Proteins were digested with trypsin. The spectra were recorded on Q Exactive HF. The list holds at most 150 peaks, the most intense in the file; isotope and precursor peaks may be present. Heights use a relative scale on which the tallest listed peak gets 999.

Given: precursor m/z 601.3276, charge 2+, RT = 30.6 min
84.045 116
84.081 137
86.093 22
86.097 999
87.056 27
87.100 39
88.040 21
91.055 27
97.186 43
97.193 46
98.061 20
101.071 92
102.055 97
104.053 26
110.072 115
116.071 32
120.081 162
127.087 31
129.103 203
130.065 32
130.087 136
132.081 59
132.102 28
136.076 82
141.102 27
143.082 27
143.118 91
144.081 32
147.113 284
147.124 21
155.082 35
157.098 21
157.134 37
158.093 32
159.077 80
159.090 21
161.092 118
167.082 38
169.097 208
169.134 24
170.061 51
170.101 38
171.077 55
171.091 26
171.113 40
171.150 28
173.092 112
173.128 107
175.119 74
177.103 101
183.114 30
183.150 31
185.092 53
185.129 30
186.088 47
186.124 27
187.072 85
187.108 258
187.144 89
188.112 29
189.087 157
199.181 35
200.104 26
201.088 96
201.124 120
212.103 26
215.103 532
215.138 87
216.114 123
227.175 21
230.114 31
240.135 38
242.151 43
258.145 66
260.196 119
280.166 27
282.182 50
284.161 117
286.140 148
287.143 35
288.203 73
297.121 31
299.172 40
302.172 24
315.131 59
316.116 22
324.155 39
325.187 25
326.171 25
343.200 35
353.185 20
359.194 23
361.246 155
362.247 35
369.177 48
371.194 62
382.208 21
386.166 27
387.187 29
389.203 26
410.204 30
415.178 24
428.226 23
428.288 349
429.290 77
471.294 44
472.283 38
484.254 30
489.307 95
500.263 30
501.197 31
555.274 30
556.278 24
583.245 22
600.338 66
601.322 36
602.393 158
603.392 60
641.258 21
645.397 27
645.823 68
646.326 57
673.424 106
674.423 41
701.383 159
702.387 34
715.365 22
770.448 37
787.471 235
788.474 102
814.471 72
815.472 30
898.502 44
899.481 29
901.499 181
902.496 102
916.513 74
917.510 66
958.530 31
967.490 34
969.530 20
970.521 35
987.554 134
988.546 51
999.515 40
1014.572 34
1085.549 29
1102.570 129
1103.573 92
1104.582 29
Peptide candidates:
* VDAENALQTLK, probability 99%
Calculated monoisotopic mass: 1200.6350 Da; Precursor error: +4.7 ppm; Bonds covered: 9 of 10; Order not shown by the fragments: A6-L7
Annotated peaks: 86.097: Imm-L/I, 215.103: b_2, 147.113: y_1, 187.108: a_2, 787.471: y_7, 129.103: y_1-H2O, 361.246: y_3, 286.140: b_3, 84.081: Imm-K-NH3, 130.087: y_1-NH3, 987.554: y_9, 1102.570: y_10, 260.196: y_2, 84.045: Imm-E-H2O, 173.092: int(AE-CO), 673.424: y_6, 788.474: y_7 iso1, 102.055: Imm-E, 201.088: int(AE), 489.307: y_4, 101.071: Imm-Q, 1103.573: y_10 iso1, 187.144: int(TL-CO), 215.138: int(TL), 187.072: int(DA), 159.077: int(DA-CO), 916.513: y_8, 258.145: a_3, 917.510: y_8 iso1, 315.131: int(AEN), 186.088: int(NA), 471.294: y_4-H2O, 898.502: y_8-H2O, 242.151: int(LQ), 674.423: y_6 iso1, 299.172: int(NAL), 87.100: Imm-L/I iso1, 472.283: y_4-NH3, 770.448: y_7-NH3, 157.134: int(AL-CO), 601.322: precursor(2+), 970.521: y_9-NH3, 287.143: b_3 iso1, 343.200: int(LQT), 362.247: y_3 iso1, 158.093: int(NA-CO), 230.114: int(QT), 297.121: int(AEN-H2O), 185.129: int(AL), 1085.549: y_10-NH3, 188.112: a_2 iso1, 1104.582: y_10 iso2, 387.187: a_4, 899.481: y_8-NH3, 87.056: Imm-N, 386.166: int(AENA), 212.103: int(QT-H2O), 325.187: int(LQT-H2O), 415.178: b_4, 316.116: int(DAE), 88.040: Imm-D, 969.530: y_9-H2O